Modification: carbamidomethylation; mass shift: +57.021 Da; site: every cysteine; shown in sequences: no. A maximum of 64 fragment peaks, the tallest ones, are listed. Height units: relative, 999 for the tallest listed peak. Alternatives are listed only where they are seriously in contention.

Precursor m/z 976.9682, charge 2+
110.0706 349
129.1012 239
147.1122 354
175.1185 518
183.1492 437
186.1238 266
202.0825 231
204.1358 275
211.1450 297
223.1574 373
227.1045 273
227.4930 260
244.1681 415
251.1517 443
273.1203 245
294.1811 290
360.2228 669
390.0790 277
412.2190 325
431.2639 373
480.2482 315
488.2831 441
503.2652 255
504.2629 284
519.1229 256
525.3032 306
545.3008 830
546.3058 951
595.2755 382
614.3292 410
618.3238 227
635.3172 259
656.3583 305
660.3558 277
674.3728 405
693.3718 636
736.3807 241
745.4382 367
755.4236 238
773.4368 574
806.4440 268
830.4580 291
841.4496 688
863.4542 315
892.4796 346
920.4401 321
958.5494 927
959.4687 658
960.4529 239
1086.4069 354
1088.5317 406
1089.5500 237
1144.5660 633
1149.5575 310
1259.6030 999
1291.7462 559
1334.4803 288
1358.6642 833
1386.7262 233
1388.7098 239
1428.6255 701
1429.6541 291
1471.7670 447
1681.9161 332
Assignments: 147.1122 (y1 +K), 294.1811 (y2 +F), 480.2482 (y4 +GE), 595.2755 (y5 +N[Deamidated]), 960.4529 (y8 +FAF), 1428.6255 (y12), 920.4401 (y16^2), 211.1450 (b2 +IP), 525.3032 (b5 +EGK), 1358.6642 (b12), 129.1012 (y1-H2O), 183.1492 (a2)
Candidate: IPEGKPENQFAFN[Deamidated]GEFK
Assignment confidence: 0.98
Alternatives: -
Molecular formula: C90H129N21O28 | Precursor error: -5.0 ppm | Cleavages seen: 8 of 16 | Source protein: inorganic diphosphatase (PPA2, A0A3Q1LXA8) | Residues: 251-267 | Protein's organism: Bos taurus | Neutral mass: 1951.922 Da

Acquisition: This one is from Bos taurus. Sample conditions: strain: Holstein; material: rumen epithelium. Digestion of the proteins employed trypsin. MS instrument: Q Exactive HF | fragmentation: HCD.